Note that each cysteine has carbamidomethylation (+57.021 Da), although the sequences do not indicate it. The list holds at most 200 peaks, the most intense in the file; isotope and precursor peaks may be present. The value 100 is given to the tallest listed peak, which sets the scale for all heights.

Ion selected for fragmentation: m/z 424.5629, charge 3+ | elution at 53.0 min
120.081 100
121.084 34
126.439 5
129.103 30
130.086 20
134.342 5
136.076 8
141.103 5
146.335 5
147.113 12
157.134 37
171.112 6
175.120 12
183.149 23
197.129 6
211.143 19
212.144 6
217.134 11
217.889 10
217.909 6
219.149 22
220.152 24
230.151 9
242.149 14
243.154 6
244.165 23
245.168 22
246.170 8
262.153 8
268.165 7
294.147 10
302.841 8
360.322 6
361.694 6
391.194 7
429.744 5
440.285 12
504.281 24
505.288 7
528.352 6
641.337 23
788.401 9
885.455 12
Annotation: y1 +R at 175.120, y2 +S at 262.153, y3 +E at 391.194, y4 +I at 504.281, y5 +H at 641.337, y6 +F at 788.401, y7 +P at 885.455, b3-H2O at 268.165, a2 at 157.134, imm. F at 120.081, y4 isotope at 505.288
Match: AITTPFHIESR 0.99
Modifications: none
Molecular formula: C57H90N16O17
Precursor mass error: -0.1 ppm
Bonds covered: 7 of 10
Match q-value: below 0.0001
Taxon: Proteus mirabilis
Neutral mass: 1270.667 Da
Order not fixed by the main ion series: A1-T4

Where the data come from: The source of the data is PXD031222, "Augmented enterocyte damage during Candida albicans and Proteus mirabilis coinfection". Species listed for the study: Candida albicans and Proteus mirabilis HI4320. The sample: strain: HI4320; medium: KBM cell culture medium; treatment: none (unconditioned medium); time: 5 h. Protease for the digest: trypsin. MS used: Q Exactive HF.